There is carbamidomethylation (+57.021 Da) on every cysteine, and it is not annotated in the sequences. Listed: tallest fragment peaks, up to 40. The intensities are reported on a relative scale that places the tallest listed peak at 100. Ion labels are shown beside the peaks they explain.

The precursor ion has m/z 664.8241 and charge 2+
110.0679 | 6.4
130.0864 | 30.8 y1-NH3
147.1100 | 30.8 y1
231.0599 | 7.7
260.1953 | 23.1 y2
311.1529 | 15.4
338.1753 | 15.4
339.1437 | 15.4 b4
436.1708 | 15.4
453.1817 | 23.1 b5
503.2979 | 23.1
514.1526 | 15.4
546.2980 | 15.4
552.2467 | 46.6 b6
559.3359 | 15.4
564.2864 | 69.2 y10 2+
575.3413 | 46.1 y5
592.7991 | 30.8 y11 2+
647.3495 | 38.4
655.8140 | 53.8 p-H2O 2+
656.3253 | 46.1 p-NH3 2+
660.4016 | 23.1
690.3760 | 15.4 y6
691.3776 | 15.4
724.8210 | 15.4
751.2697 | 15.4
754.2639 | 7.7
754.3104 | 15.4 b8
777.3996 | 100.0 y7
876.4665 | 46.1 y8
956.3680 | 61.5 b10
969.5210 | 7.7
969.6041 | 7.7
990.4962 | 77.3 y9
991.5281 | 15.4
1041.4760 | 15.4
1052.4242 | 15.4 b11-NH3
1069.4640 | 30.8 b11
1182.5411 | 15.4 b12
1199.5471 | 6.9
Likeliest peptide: SGGHNVSDSDILK - firm, 99%
PTMs: none
Molecular formula: C54H89N17O22
Monoisotopic mass: 1327.6368 Da
Bonds covered: 10 of 12
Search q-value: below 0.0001
Neutral mass: 1327.634 Da

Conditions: The sample: organism: Schwanniomyces etchellsii; strain: CECT 11406; material: yeast cells. The proteins were cleaved with trypsin. The mass spectrometer used for acquisition was TripleTOF 6600+.